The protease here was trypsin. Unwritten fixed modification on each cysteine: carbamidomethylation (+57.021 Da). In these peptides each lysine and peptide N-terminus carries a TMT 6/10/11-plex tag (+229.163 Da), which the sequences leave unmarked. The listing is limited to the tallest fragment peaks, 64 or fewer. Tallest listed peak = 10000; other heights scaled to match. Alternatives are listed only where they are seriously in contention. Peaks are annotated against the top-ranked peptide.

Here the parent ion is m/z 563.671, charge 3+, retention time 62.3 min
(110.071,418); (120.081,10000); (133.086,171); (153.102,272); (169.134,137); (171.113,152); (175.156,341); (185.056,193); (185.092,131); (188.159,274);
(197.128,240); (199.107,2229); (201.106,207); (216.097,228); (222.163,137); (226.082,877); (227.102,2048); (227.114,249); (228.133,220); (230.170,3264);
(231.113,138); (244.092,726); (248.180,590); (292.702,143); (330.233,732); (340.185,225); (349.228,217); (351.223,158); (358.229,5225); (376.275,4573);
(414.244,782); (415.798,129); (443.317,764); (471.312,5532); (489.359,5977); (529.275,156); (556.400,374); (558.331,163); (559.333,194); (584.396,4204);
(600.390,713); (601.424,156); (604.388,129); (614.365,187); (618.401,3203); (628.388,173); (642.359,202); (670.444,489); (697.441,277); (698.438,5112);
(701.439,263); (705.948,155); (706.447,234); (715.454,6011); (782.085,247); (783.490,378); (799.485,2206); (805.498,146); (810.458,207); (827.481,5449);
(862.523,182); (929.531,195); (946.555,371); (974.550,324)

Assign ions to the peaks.
  120.081 immonium F
  199.107 internal PE-CO
  216.097 internal NE-CO
  226.082 internal NE-H2O
  227.102 internal PE
  228.133 internal LN
  230.170 cleaved tag
  244.092 internal NE
  330.233 a1+
  340.185 internal PEL
  349.228 y4-H2O++
  358.229 b1+
  376.275 y1+
  443.317 a2+
  471.312 b2+
  489.359 y2+
  556.400 a3+
  584.396 b3+
  600.390 y3-H2O+
  618.401 y3+
  670.444 a4+
  697.441 y4-H2O+
  698.438 b4+
  715.454 y4+
  799.485 a5+
  810.458 b5-NH3+
  827.481 b5+
  862.523 y5+
  946.555 a6+
  974.550 b6+

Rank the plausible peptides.
QLLNEFPELK (0.99)

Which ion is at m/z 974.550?
The peak at m/z 974.550 is the ion b6+, which here means the first 6 residues (QLLNEF), charge 1+.

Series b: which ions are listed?
b1, b2, b3, b4, b5 and b6.

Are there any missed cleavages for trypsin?
Missed sites: 0.